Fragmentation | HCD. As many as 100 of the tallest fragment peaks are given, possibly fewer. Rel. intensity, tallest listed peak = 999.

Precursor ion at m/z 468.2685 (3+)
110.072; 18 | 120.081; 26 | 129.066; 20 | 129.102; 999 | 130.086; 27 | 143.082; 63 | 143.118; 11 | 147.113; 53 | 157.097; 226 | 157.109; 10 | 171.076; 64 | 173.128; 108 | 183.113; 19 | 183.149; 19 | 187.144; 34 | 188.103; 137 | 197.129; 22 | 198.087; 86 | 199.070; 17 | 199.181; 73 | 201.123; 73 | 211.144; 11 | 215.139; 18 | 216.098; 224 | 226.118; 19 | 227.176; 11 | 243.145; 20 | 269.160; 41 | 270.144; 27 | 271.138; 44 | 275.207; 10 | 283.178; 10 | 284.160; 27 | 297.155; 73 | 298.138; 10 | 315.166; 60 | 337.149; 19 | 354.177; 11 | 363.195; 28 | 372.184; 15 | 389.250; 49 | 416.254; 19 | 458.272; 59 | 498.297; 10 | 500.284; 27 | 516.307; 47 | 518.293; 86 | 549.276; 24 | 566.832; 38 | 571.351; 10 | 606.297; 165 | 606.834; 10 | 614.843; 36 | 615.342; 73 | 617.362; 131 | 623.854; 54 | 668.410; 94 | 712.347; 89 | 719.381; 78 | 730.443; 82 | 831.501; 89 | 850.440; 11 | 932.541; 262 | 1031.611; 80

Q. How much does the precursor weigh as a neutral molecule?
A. That works out to 1401.784 Da: (m/z − 1.00728) × 3.

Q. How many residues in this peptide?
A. 13 amino acid residues.

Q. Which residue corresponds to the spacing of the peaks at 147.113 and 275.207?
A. Measured gap 128.094 versus residue mass 128.095: a match to lysine (K).

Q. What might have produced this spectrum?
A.
1. GVNTVTTLVENKK (99%)

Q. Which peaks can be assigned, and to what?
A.
a2 129.102
y1-17 130.086
y1 147.113
b2 157.097
int(TV-28) 173.128
int(TV-18) 183.113
int(TL-28) 187.144
int(NT-28) 188.103
int(TL-18) 197.129
int(NT-18) 198.087
int(TV) 201.123
int(TL) 215.139
int(NT) 216.098
a3 243.145
b3 271.138
y2 275.207
int(VNT-18) 297.155
int(VNT) 315.166
b4-18 354.177
b4 372.184
y3 389.250
y7^2+ 416.254
y4-18 500.284
y9^2+ 516.307
y4 518.293
y10^2+ 566.832
y11-18^2+ 614.843
y11-17^2+ 615.342
y5 617.362
y11^2+ 623.854
y6 730.443
y7 831.501
y8 932.541
y9 1031.611